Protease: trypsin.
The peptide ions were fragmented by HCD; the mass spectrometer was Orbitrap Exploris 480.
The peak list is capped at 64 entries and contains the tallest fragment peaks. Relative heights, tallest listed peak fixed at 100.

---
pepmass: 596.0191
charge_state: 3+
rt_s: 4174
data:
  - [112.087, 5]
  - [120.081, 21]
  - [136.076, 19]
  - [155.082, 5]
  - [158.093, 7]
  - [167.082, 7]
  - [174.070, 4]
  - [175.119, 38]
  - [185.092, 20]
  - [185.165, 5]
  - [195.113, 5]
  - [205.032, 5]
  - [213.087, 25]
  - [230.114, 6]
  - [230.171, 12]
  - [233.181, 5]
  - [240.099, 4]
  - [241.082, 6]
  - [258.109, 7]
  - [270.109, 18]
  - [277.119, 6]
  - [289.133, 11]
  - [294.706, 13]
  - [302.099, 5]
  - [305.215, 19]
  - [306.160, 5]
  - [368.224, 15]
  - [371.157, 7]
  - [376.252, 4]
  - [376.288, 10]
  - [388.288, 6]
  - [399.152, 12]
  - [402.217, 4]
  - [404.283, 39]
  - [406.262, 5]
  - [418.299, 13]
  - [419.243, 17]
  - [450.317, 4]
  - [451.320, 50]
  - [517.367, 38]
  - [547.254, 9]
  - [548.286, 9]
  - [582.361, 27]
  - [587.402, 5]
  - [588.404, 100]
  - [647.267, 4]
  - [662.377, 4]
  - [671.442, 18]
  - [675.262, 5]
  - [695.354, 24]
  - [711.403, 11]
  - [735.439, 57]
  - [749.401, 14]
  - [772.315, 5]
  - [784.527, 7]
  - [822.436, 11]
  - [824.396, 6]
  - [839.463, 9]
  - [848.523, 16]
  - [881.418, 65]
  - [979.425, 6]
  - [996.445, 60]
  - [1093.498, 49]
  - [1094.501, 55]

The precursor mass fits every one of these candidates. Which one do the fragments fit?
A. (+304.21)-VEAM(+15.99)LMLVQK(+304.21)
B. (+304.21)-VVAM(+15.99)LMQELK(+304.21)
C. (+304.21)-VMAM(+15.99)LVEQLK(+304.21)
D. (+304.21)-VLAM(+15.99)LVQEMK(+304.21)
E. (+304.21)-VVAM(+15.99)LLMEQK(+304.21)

Answer: D, (+304.21)-VLAM(+15.99)LVQEMK(+304.21). The number of matched b and y ions is 2 for A, 2 for B, 2 for C, 9 for D and 3 for E.

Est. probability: 99%
Peaks accounted for: 451.32 = y1 | 582.36 = y2 | 711.40 = y3 | 839.46 = y4 | 404.28 = b1 | 517.37 = b2 | 588.40 = b3 | 735.44 = b4 | 848.52 = b5 | 822.44 = y4-NH3 | 671.44 = b4-CH4SO | 784.53 = b5-CH4SO | 376.29 = a1 | 305.22 = whole tag